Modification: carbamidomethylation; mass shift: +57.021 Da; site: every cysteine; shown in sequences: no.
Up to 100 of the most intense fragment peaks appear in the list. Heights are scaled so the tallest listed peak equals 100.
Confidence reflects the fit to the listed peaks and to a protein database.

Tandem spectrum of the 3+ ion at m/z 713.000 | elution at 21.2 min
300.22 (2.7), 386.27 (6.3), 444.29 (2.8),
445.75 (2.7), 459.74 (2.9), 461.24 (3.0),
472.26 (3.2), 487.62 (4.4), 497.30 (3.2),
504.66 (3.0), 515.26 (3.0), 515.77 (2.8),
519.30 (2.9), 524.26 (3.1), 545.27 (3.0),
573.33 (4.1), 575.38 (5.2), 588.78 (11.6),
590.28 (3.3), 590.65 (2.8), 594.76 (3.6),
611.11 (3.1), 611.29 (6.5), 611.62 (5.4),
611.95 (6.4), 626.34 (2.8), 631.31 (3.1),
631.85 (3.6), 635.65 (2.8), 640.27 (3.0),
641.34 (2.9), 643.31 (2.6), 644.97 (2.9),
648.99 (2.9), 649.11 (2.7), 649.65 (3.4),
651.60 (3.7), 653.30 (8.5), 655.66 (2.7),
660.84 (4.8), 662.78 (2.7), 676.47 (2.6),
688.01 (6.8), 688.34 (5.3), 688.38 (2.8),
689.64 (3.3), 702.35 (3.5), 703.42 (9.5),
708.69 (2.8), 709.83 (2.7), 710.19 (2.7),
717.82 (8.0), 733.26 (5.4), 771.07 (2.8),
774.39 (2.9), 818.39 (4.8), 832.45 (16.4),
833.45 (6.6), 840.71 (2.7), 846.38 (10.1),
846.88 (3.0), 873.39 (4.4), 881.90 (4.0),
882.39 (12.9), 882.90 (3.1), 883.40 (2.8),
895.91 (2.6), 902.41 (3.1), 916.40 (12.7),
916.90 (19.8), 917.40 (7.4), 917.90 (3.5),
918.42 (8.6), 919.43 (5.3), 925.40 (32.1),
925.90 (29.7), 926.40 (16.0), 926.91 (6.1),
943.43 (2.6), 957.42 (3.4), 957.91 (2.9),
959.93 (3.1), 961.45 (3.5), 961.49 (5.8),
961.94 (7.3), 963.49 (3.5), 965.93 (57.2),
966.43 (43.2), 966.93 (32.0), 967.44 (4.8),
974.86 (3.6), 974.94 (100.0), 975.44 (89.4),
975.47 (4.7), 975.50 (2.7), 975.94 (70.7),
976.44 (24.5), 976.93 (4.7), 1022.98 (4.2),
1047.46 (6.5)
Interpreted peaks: 974.94 -> b17^2, 965.93 -> b17-18^2, 925.40 -> b16^2, 832.45 -> y8, 916.40 -> b16-18^2, 588.78 -> b10^2, 846.38 -> b14^2, 703.42 -> y7, 918.42 -> b8, 653.30 -> b11^2, 833.45 -> y8 M+1, 1047.46 -> b9, 961.49 -> y9, 919.43 -> b8 M+1, 573.33 -> b5, 702.35 -> b6, 444.29 -> b4
Candidate: AKMIEEDTEEEEEKASVLG [0.99]
Modified residues: none | Chemical formula: C88H145N21O38S | Calculated monoisotopic mass: 2135.9780 Da | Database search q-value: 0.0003 | Protein's organism: Homo sapiens | Specificity: one end was not made by the enzyme | Order not fixed by the main ion series: A1-I4, D7-T8, E13-K14, A15-S16, L18-G19

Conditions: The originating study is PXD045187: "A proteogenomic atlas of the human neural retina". The analysed material came from Homo sapiens. Sample details: material: neural retina; clinical group: healthy (no visual impairment). Digestion enzyme: chymotrypsin. Spectra were acquired on timsTOF Pro 2. The fragment scans are low resolution (about ±0.5 m/z).